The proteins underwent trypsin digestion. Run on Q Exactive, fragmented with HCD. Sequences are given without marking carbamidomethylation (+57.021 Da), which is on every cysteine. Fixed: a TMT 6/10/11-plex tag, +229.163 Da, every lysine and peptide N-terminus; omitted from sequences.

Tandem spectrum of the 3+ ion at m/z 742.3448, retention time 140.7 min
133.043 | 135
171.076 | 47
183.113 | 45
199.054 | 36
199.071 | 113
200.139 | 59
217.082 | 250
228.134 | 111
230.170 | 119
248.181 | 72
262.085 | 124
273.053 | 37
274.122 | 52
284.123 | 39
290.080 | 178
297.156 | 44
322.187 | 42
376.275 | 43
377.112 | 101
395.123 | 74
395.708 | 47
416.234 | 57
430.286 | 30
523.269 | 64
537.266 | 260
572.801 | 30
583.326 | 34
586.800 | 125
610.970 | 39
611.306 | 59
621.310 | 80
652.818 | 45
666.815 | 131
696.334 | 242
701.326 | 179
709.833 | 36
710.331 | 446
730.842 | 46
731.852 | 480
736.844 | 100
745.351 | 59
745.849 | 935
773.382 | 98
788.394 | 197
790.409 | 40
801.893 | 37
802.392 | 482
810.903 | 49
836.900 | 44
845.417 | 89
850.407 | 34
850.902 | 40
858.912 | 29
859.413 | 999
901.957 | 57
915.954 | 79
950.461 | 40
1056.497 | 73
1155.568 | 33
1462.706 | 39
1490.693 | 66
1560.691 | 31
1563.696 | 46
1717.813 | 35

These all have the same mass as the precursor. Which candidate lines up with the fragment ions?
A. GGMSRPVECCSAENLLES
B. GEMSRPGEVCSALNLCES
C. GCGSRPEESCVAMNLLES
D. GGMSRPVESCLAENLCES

Which one? B, GEMSRPGEVCSALNLCES. Matched b and y fragment ions: 0 for A, 14 for B, 0 for C and 5 for D.

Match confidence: confident, 99%
Fragment assignments:
C(cam) immonium 133.043
internal LN-CO 200.139
y2-H2O 217.082
internal LN 228.134
cleaved tag 230.170
internal CE-CO 262.085
internal LC 274.122
internal PGE 284.123
internal CE 290.080
y3-H2O 377.112
y3 395.123
b5^2+ 395.708
b2 416.234
b8^2+ 537.266
b9^2+ 586.800
b10^2+ 666.815
b11-H2O^2+ 701.326
b11^2+ 710.331
b12-H2O^2+ 736.844
b12^2+ 745.849
b5-NH3 773.382
b5 790.409
b13^2+ 802.392
b14-H2O^2+ 850.407
b14-NH3^2+ 850.902
b14^2+ 859.413
b15^2+ 915.954
b8-NH3 1056.497
b9-NH3 1155.568
a12 1462.706
b12 1490.693
b14 1717.813